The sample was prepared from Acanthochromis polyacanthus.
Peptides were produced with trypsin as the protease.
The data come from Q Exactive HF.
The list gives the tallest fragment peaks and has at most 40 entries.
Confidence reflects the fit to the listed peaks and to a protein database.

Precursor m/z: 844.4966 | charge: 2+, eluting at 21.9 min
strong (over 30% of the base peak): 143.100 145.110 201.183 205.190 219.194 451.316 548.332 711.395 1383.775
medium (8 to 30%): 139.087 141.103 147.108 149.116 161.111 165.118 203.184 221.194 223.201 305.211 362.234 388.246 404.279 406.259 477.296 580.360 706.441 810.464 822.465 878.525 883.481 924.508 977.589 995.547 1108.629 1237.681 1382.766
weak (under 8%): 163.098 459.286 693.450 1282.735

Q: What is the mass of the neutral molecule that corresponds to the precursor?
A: 1686.979 Da, which is the difference m/z − 1.00728 multiplied by 2.

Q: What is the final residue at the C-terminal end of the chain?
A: K, lysine.

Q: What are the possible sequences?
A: [iTRAQ8plex]-TAAYVNAIEK[iTRAQ8plex]
Confidence: 99%
Not ruled out: n/a

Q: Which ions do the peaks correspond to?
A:
  305.211 intact tag
  406.259 b1
  451.316 y1
  459.286 b2-18
  477.296 b2
  548.332 b3
  580.360 y2
  693.450 y3
  711.395 b4
  810.464 b5
  878.525 y5
  924.508 b6
  977.589 y6
  995.547 b7
  1108.629 b8
  1237.681 b9
  1282.735 y9

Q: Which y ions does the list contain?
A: y1, y2, y3, y5, y6 and y9.